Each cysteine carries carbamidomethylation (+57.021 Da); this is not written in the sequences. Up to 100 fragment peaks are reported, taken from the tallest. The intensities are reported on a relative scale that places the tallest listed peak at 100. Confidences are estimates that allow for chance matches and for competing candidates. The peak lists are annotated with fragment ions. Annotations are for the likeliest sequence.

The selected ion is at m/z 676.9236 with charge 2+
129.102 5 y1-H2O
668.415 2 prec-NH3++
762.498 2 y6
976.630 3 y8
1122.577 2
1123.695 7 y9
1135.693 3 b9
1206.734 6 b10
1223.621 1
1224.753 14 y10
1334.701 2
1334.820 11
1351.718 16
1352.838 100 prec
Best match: KTFTIKRFLAK (confidence 99%)
Mods: none
Molecular formula: C65H109N17O14
Monoisotopic mass: 1351.8340 Da
Precursor error: -1.0 ppm
Backbone bonds with an ion: 6 of 10
Source protein: Ribosomal protein eL39-like 2 (RPL39L, Q96EH5)
Order not shown by the fragments: T4-I5, K6-L9

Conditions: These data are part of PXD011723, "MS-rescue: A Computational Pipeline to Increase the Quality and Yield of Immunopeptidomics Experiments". Biological source: Homo sapiens. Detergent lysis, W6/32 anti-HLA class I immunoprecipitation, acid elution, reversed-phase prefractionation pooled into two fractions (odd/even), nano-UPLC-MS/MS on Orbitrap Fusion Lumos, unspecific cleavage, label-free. Enzyme: none (no digestion step). Instrument | Orbitrap Fusion Lumos.